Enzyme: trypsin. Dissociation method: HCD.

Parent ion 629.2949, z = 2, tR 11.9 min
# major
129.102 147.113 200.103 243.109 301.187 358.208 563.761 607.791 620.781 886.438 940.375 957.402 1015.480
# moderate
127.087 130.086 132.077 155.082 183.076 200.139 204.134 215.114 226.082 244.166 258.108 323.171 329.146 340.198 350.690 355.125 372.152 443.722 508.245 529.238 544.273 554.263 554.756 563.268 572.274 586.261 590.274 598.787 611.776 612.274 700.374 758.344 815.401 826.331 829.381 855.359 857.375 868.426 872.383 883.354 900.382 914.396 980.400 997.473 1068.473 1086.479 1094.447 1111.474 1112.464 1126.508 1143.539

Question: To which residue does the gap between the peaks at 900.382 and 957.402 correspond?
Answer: Measured gap 57.020 versus residue mass 57.021: a match to glycine (G).

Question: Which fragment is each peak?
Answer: 147.113: y1, 204.134: y2, 301.187: y3, 358.208: y4, 544.273: y6, 700.374: y7, 350.690: y7^2, 815.401: y8, 886.438: y9, 443.722: y9^2, 1015.480: y10, 508.245: y10^2, 1143.539: y11, 572.274: y11^2, 243.109: b2, 372.152: b3, 900.382: b8, 957.402: b9, 1111.474: b11, 129.102: y1-18, 130.086: y1-17, 340.198: y4-18, 868.426: y9-18, 997.473: y10-18, 1126.508: y11-17, 563.268: y11-18^2, 563.761: y11-17^2, 226.082: b2-17, 355.125: b3-17, 883.354: b8-17, 940.375: b9-17, 1094.447: b11-17, 215.114: a2, 872.383: a8, 620.781: p-17^2, 127.087: internal GP-28, 155.082: internal GP, 258.108: internal QE, 329.146: internal QEA

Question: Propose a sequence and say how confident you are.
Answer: [Carbamyl]-AQEADRGEGPGK
ID confidence: confident, 99%
Also possible: none in contention

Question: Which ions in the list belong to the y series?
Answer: y1, y2, y3, y4, y6, y7, y8, y9, y10 and y11.

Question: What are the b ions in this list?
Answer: b2, b3, b8, b9 and b11.

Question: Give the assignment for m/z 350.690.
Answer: Assignment for m/z 350.690: y7^2, i.e. the last 7 residues (RGEGPGK), charge 2+.

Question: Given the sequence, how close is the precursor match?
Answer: Compared with the calculated m/z (629.2945), the error amounts to +0.6 ppm.